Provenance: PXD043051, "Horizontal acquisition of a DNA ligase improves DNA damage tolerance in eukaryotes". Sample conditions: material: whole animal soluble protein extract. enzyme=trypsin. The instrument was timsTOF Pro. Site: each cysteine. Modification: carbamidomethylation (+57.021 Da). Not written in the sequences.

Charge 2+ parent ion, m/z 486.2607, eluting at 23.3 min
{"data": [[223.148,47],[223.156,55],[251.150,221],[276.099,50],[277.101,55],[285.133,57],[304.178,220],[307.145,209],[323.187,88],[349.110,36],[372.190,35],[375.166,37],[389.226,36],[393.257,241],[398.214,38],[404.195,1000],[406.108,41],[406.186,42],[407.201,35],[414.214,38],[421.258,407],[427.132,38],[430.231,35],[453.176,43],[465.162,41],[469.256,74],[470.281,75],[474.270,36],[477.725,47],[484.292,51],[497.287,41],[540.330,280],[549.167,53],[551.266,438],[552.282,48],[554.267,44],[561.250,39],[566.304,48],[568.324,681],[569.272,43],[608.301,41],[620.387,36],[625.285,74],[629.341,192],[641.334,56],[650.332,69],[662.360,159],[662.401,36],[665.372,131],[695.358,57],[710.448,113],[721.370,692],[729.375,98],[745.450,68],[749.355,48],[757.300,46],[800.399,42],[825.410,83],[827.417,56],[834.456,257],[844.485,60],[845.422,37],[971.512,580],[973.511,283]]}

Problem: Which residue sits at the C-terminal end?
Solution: K, lysine.

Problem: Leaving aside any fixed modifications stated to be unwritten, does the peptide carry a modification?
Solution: Modifications to report: none.

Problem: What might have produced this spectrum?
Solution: HLAVFPCK 0.99

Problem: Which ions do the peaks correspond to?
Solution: 307.145 -> y2 +CK | 404.195 -> y3 +P | 551.266 -> y4 +F | 650.332 -> y5 +V | 721.370 -> y6 +A | 834.456 -> y7 +L | 251.150 -> b2 +HL | 421.258 -> b4 +AV | 568.324 -> b5 +F | 665.372 -> b6 +P | 825.410 -> b7 +C | 304.178 -> b3-H2O | 223.156 -> a2 | 540.330 -> a5 | 971.512 -> precursor

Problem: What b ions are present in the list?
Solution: b2, b4, b5, b6 and b7.

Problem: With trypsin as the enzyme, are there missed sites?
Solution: There are none.